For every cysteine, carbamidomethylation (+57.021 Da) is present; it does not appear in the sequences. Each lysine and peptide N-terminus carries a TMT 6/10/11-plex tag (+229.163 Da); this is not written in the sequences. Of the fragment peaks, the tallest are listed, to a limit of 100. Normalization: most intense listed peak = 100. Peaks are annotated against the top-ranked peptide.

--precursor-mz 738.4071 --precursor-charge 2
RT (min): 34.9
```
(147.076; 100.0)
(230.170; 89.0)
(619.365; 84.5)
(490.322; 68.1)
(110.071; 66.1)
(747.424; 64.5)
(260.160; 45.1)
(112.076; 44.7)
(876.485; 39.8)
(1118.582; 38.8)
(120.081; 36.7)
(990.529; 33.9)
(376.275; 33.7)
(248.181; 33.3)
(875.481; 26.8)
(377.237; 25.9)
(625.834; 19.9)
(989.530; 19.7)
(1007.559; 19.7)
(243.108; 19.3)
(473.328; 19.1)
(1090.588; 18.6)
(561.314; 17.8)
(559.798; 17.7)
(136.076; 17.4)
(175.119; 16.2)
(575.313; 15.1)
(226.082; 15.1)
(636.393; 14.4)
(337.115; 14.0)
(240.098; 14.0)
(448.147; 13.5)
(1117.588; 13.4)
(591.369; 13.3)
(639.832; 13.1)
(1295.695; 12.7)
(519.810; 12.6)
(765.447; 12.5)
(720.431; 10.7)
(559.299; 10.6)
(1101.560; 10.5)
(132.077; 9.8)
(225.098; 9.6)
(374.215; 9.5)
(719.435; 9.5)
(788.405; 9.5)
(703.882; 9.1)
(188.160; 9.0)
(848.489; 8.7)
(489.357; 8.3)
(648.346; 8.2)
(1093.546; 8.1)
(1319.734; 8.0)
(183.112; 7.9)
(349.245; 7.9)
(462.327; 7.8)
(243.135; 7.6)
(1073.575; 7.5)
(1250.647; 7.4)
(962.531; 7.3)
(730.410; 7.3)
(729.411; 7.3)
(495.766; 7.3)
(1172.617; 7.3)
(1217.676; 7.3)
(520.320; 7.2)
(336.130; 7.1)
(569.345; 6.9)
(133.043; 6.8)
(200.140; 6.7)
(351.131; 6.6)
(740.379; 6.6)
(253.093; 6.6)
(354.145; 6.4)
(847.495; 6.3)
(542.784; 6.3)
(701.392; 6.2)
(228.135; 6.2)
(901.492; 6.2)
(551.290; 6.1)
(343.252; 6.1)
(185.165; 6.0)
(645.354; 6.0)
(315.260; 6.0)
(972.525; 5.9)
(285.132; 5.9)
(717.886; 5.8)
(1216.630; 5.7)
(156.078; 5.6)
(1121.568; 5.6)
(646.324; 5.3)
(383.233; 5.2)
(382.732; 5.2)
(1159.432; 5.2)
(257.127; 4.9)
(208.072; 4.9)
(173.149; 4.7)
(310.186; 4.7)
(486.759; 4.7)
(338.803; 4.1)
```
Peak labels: 147.076 (y1), 260.160 (y2), 377.237 (b1), 490.322 (b2), 619.365 (b3), 747.424 (b4), 875.481 (b5), 989.530 (b6), 1117.588 (b7), 243.135 (y2-NH3), 349.245 (a1), 462.327 (a2), 591.369 (a3), 120.081 (F immonium), 230.170 (tag ion)
Likeliest peptide: FLEQQNQVLQ [confident, 99%]
Calculated mass: 1474.7983 Da; Matched intensity: 38%; Measured neutral mass: 1474.800 Da; Residues whose order the peaks leave open: none

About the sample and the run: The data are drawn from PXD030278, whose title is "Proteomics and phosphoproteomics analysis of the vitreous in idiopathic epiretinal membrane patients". The sample originates from Homo sapiens. Sample conditions: material: vitreous humor. The proteins underwent trypsin digestion. MS/MS on Orbitrap Exploris 480, fragmentation by HCD.